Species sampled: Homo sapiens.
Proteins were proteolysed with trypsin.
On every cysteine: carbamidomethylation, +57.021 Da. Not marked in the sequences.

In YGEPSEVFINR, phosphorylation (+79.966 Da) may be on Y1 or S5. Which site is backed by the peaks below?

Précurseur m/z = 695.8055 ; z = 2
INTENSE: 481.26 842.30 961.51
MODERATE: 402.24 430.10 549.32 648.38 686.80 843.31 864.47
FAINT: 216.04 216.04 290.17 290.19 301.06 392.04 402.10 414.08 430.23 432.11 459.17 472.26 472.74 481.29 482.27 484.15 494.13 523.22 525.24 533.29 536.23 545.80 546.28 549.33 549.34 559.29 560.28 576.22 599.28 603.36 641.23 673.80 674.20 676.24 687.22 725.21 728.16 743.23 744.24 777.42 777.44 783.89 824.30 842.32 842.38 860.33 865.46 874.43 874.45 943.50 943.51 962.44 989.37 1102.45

Position of the modification: Y1. Written out: Y[Phospho]GEPSEVFINR. A modification at Y1 accounts for b3 at 430.10, y8^2 at 481.26 and y8 at 961.51, whereas one at S5 does not.

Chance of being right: 99%
Fragment annotation: {"a1": 216.04, "b2": 301.06, "a3": 402.10, "b3": 430.10, "y8-18^2": 472.26, "y8-17^2": 472.74, "y8^2": 481.26, "y4": 549.32, "int PSEVF": 560.28, "y5": 648.38, "parent-18^2": 686.80, "b6-18": 725.21, "b6": 743.23, "y6": 777.42, "b7": 842.30, "y8-18": 943.50, "y8": 961.51, "b8": 989.37, "b9": 1102.45}